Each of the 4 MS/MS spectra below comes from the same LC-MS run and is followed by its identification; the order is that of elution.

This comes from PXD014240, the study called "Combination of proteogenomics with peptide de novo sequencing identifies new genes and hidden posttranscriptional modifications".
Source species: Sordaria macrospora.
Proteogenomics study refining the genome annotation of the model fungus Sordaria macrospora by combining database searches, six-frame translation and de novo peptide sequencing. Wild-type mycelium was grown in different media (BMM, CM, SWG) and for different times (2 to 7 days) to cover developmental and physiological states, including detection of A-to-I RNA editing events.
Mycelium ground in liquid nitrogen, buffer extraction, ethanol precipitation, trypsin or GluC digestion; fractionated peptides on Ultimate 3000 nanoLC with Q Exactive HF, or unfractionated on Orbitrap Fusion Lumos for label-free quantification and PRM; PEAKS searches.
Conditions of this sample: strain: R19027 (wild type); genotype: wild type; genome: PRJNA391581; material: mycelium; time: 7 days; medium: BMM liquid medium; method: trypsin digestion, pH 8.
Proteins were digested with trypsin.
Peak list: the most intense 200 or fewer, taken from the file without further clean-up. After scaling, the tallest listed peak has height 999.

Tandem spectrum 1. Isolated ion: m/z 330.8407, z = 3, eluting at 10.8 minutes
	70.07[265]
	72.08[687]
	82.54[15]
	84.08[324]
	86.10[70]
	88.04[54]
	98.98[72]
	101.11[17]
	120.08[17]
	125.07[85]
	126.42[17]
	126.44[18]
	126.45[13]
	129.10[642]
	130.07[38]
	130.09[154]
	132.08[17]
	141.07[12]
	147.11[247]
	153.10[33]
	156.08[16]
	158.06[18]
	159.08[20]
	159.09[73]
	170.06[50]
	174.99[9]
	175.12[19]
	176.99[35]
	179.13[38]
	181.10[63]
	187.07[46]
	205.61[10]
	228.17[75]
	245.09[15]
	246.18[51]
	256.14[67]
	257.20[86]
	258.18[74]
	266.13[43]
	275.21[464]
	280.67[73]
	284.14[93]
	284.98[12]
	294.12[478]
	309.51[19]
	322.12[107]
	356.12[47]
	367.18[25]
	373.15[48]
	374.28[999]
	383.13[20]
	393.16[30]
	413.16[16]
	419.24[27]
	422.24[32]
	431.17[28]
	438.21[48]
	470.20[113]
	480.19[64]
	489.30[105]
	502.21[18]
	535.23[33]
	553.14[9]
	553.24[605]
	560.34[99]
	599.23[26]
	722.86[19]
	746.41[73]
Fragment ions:
| m/z | ion |
|---|---|
| 147.11 | y1 |
| 275.21 | y2 |
| 374.28 | y3 |
| 489.30 | y4 |
| 560.34 | y5 |
| 280.67 | y5 2+ |
| 746.41 | y6 |
| 422.24 | y7 2+ |
| 245.09 | b2 |
| 431.17 | b3 |
| 502.21 | b4 |
| 129.10 | y1-H2O |
| 130.09 | y1-NH3 |
| 257.20 | y2-H2O |
| 258.18 | y2-NH3 |
| 179.13 | y3-NH3 2+ |
| 181.10 | b2-CH4SO |
| 367.18 | b3-CH4SO |
| 413.16 | b3-H2O |
| 438.21 | b4-CH4SO |
| 553.24 | b5-CH4SO |
| 599.23 | b5-H2O |
| 309.51 | prec-CH4SO 3+ |
| 159.08 | int(AD-CO) |
| 187.07 | int(AD) |
| 228.17 | int(VK) |
| 256.14 | int(PW-CO) |
| 284.14 | int(PW) |
| 373.15 | int(WAD) |
| 470.20 | int(PWAD) |
| 70.07 | imm P |
| 72.08 | imm V |
| 84.08 | imm K-NH3 |
| 88.04 | imm D |
| 101.11 | imm K |
| 159.09 | imm W |
Leading candidate: M[+15.9949]PWADVKK (99%)
Mods: oxidation on M1
Cleavages seen: 7 of 7

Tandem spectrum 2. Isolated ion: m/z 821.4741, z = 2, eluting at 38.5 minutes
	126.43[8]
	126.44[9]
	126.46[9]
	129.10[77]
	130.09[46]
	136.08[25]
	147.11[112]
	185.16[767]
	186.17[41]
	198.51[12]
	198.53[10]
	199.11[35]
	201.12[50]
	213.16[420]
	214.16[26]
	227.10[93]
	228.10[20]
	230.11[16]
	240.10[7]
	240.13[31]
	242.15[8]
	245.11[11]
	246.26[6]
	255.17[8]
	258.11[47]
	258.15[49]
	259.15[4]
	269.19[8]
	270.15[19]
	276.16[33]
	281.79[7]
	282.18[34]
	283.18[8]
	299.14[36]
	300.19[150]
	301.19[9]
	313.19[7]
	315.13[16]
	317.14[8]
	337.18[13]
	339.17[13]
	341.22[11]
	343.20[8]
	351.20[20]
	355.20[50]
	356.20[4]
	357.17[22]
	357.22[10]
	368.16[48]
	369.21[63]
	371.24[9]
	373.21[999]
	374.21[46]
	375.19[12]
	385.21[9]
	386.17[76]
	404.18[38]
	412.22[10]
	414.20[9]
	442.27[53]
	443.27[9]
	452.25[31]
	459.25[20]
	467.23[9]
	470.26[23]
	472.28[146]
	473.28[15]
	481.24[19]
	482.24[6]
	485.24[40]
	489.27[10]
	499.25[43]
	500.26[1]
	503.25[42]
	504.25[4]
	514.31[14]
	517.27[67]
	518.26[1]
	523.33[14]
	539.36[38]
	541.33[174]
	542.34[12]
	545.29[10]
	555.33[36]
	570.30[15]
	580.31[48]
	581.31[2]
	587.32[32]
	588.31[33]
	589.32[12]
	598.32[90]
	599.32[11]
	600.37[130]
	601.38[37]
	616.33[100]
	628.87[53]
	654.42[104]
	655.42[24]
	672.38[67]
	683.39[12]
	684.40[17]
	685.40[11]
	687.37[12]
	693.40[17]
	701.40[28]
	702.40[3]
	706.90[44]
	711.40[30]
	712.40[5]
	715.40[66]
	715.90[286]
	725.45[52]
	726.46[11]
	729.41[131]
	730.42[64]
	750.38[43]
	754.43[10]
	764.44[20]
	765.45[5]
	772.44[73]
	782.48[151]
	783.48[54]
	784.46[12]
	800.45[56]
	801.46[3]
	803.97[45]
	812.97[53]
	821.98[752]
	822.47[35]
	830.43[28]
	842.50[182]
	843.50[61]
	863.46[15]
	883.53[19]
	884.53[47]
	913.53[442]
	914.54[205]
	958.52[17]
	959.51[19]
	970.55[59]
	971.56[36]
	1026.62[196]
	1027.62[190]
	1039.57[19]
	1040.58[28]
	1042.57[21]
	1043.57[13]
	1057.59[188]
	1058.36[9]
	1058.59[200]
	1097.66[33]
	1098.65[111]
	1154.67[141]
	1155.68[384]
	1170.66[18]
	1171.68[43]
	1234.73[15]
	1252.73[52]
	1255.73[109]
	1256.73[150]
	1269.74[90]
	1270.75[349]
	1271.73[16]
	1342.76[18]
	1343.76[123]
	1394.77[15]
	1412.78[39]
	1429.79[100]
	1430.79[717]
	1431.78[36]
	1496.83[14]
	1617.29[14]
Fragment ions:
| m/z | ion |
|---|---|
| 147.11 | y1 |
| 276.16 | y2 |
| 373.21 | y3 |
| 472.28 | y4 |
| 600.37 | y5 |
| 842.50 | y7 |
| 1026.62 | y9 |
| 1097.66 | y10 |
| 1154.67 | y11 |
| 1255.73 | y12 |
| 1342.76 | y13 |
| 1429.79 | y14 |
| 715.40 | y14 2+ |
| 213.16 | b2 |
| 300.19 | b3 |
| 545.29 | b6 |
| 616.33 | b7 |
| 729.41 | b8 |
| 800.45 | b9 |
| 913.53 | b10 |
| 1269.74 | b13 |
| 129.10 | y1-H2O |
| 130.09 | y1-NH3 |
| 258.15 | y2-H2O |
| 355.20 | y3-H2O |
| 282.18 | b3-H2O |
| 369.21 | b4-H2O |
| 470.26 | b5-H2O |
| 598.32 | b7-H2O |
| 711.40 | b8-H2O |
| 185.16 | a2 |
| 199.11 | int(PE-CO) |
| 201.12 | int(IS) |
| 227.10 | int(PE) |
| 230.11 | int(TGA) |
| 242.15 | int(GAI) |
| 313.19 | int(GAIA) |
| 317.14 | int(STGA) |
| 343.20 | int(TGAI) |
| 442.27 | int(ALEK) |
| 186.17 | a2 13C |
| 214.16 | b2 13C |
| 228.10 | int(PE) 13C |
| 259.15 | y2-H2O 13C |
| 283.18 | b3-H2O 13C |
| 301.19 | b3 13C |
| 356.20 | y3-H2O 13C |
| 374.21 | y3 13C |
| 443.27 | int(ALEK) 13C |
| 599.32 | b7-H2O 13C |
| 601.38 | y5 13C |
| 712.40 | b8-H2O 13C |
| 730.42 | b8 13C |
| 801.46 | b9 13C |
| 843.50 | y7 13C |
| 914.54 | b10 13C |
| 1027.62 | y9 13C |
| 1256.73 | y12 13C |
Leading candidate: VISSTGAIALEKVPEK (99%)
Mods: none
Cleavages seen: 14 of 15

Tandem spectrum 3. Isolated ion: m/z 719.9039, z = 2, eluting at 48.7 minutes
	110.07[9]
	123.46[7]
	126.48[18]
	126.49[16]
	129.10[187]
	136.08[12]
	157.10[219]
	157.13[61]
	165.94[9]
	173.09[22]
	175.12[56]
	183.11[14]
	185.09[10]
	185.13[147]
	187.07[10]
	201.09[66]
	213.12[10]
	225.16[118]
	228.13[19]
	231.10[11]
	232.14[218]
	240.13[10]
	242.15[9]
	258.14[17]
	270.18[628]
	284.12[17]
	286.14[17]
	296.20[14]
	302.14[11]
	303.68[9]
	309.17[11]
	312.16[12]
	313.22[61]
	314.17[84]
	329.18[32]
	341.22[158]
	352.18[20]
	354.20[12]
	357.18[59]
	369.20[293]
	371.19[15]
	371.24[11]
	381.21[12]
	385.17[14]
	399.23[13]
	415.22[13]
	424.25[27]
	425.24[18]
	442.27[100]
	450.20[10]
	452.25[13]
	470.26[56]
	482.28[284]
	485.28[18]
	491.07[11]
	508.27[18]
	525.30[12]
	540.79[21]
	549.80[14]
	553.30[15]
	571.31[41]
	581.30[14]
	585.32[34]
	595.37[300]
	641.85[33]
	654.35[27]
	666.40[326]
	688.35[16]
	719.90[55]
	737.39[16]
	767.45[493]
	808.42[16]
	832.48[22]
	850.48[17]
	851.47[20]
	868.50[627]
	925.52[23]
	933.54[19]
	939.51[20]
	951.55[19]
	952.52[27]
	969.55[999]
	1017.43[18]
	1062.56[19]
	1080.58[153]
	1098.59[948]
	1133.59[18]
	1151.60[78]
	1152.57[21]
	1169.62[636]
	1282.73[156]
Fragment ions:
| m/z | ion |
|---|---|
| 175.12 | y1 |
| 232.14 | y2 |
| 369.20 | y3 |
| 482.28 | y4 |
| 595.37 | y5 |
| 666.40 | y6 |
| 767.45 | y7 |
| 868.50 | y8 |
| 969.55 | y9 |
| 485.28 | y9 2+ |
| 1098.59 | y10 |
| 549.80 | y10 2+ |
| 1169.62 | y11 |
| 585.32 | y11 2+ |
| 641.85 | y12 2+ |
| 157.10 | b2 |
| 270.18 | b3 |
| 341.22 | b4 |
| 470.26 | b5 |
| 571.31 | b6 |
| 352.18 | y3-NH3 |
| 850.48 | y8-H2O |
| 851.47 | y8-NH3 |
| 952.52 | y9-NH3 |
| 1080.58 | y10-H2O |
| 540.79 | y10-H2O 2+ |
| 452.25 | b5-H2O |
| 654.35 | b7-H2O |
| 939.51 | b10-H2O |
| 129.10 | a2 |
| 313.22 | a4 |
| 442.27 | a5 |
| 719.90 | prec 2+ |
| 157.13 | int(LA-CO) |
| 173.09 | int(TA) |
| 185.13 | int(LA) |
| 201.09 | int(AE) |
| 231.10 | int(ET) |
| 284.12 | int(AET-H2O) |
| 302.14 | int(AET) |
| 314.17 | int(LAE) |
| 415.22 | int(LAET) |
| 110.07 | imm H |
Leading candidate: GVLAETTTALLHGR (99%)
Mods: none
Cleavages seen: 12 of 13

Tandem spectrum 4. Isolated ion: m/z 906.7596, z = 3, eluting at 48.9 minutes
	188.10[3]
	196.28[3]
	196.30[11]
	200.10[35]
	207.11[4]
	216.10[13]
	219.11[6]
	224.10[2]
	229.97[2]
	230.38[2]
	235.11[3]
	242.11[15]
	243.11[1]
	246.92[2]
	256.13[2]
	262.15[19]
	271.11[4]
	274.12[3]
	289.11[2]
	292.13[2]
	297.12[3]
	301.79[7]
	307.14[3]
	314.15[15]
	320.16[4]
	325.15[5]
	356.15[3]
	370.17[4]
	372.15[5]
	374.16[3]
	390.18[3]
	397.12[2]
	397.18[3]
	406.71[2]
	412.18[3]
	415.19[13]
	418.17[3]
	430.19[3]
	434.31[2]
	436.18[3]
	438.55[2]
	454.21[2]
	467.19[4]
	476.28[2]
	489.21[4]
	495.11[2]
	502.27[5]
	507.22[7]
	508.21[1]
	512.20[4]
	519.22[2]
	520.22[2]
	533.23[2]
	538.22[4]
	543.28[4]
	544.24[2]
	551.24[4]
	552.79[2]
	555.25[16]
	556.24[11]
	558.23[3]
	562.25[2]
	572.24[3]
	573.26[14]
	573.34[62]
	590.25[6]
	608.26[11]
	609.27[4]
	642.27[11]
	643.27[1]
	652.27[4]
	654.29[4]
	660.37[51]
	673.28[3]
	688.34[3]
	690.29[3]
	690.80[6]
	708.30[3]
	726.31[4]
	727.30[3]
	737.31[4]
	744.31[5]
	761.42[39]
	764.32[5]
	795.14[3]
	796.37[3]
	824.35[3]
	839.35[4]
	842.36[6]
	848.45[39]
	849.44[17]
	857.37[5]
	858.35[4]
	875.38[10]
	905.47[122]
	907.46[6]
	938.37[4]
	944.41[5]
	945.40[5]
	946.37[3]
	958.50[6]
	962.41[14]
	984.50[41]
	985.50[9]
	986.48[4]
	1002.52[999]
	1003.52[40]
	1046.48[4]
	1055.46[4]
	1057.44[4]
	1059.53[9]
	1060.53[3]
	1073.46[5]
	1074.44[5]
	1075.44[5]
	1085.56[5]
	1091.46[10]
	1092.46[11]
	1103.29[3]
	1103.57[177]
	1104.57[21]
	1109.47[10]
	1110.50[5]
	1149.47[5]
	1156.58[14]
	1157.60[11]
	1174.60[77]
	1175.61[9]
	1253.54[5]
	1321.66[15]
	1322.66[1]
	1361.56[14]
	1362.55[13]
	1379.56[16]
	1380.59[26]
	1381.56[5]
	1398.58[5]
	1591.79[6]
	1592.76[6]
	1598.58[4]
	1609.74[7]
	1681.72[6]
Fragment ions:
| m/z | ion |
|---|---|
| 262.15 | y2 |
| 476.28 | y4 |
| 573.34 | y5 |
| 660.37 | y6 |
| 761.42 | y7 |
| 848.45 | y8 |
| 1002.52 | y10 |
| 1103.57 | y11 |
| 1174.60 | y12 |
| 1321.66 | y13 |
| 200.10 | b2 |
| 314.15 | b3 |
| 415.19 | b4 |
| 573.26 | b6 |
| 875.38 | b9 |
| 962.41 | b10 |
| 1109.47 | b11 |
| 1253.54 | b13 |
| 984.50 | y10-H2O |
| 1085.56 | y11-H2O |
| 543.28 | y11-H2O 2+ |
| 1156.58 | y12-H2O |
| 1591.79 | y17-H2O |
| 1592.76 | y17-NH3 |
| 297.12 | b3-NH3 |
| 397.18 | b4-H2O |
| 454.21 | b5-H2O |
| 555.25 | b6-H2O |
| 556.24 | b6-NH3 |
| 744.31 | b8-NH3 |
| 857.37 | b9-H2O |
| 858.35 | b9-NH3 |
| 944.41 | b10-H2O |
| 945.40 | b10-NH3 |
| 1091.46 | b11-H2O |
| 1092.46 | b11-NH3 |
| 1149.47 | b12-NH3 |
| 1379.56 | b15-H2O |
| 1380.59 | b15-NH3 |
| 188.10 | int(NT-CO) |
| 207.11 | int(SF-CO) |
| 216.10 | int(NT) |
| 219.11 | int(FA) |
| 224.10 | int(PGS-H2O) |
| 235.11 | int(SF) |
| 242.11 | int(PGS) |
| 243.11 | int(QN) |
| 256.13 | int(TPG) |
| 274.12 | int(SFG-H2O) |
| 289.11 | int(GSGS) |
| 292.13 | int(SFG) |
| 320.16 | int(FAT) |
| 374.16 | int(NTGT) |
| 430.19 | int(PGSTS) |
| 985.50 | y10-H2O 13C |
| 1003.52 | y10 13C |
| 1104.57 | y11 13C |
| 1175.61 | y12 13C |
| 1322.66 | y13 13C |
Leading candidate: AQNTGTSTNSFGSGSFATPGSTSPTISR (99%)
Mods: none
Cleavages seen: 18 of 27